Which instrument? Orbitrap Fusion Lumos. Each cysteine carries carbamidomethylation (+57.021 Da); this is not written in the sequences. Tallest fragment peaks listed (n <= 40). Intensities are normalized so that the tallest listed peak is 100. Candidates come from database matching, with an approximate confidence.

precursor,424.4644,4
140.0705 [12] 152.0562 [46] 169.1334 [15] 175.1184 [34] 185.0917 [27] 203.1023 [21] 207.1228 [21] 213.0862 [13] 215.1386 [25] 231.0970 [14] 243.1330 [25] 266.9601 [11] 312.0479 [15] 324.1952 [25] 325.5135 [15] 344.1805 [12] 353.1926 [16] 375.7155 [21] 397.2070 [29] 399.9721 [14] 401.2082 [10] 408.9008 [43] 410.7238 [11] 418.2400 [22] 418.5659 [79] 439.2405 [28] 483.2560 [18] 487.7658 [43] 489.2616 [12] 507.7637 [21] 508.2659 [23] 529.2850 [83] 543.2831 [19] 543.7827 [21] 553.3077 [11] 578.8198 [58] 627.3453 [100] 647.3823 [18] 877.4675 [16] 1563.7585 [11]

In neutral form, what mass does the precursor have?
Using (m/z − 1.00728) × 4, the mass is 1693.828 Da.

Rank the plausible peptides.
IETPVT[Phospho]PTETKKDR
Match probability: 99%

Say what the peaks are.
175.1184 y1 | 203.1023 int. ET-CO | 213.0862 int. ET-H2O | 215.1386 a2 | 231.0970 int. ET | 243.1330 b2 | 324.1952 y5^2 | 325.5135 y8^3 | 344.1805 b3 | 399.9721 p-H3PO4^4 | 418.2400 y3 | 439.2405 y7^2 | 487.7658 y8^2 | 529.2850 y9-H3PO4^2 | 578.8198 y10-H3PO4^2 | 627.3453 y11-H3PO4^2 | 647.3823 y5 | 877.4675 y7

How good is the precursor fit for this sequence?
theoretical_mz=424.4645; error=-0.2 ppm.

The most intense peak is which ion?
The ion observed at m/z 627.3453 is y11-H3PO4^2. It represents the last 11 residues (PVTPTETKKDR), charge 2+ after loss of phosphoric acid.